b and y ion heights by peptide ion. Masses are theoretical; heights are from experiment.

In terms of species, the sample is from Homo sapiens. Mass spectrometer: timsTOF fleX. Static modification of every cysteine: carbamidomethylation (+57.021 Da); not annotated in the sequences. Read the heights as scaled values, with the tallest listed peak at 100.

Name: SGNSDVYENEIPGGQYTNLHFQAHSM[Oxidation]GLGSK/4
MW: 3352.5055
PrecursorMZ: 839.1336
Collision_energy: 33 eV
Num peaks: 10
560.231 54 b6
695.339 100 y7
852.337 60 b8
967.963 87 y17^2
1024.984 62 y19^2
1073.510 67 y20^2
1095.422 84 b10
1208.507 24 b11
1397.648 88 y25^2
1604.207 11 b30^2

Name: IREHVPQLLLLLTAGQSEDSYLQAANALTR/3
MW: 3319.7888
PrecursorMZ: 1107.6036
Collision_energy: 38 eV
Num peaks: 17
574.331 46 y5
600.367 83 b10^2
635.362 19 b5
645.368 51 y6
656.909 53 b11^2
713.451 100 b12^2
716.405 63 y7
799.493 58 b14^2
833.905 24 y15^2
844.464 49 y8
957.548 28 y9
973.558 32 b8
1118.084 39 y21^2
1120.611 8 y10
1239.174 8 b22^2
1322.670 10 y12
1538.745 29 y14

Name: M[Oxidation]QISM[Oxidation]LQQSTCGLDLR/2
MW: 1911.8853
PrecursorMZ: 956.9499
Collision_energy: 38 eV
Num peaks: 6
389.185 78 b3
573.336 100 y5
623.253 55 b5
864.395 54 b7
1049.504 12 y9
1524.714 46 y13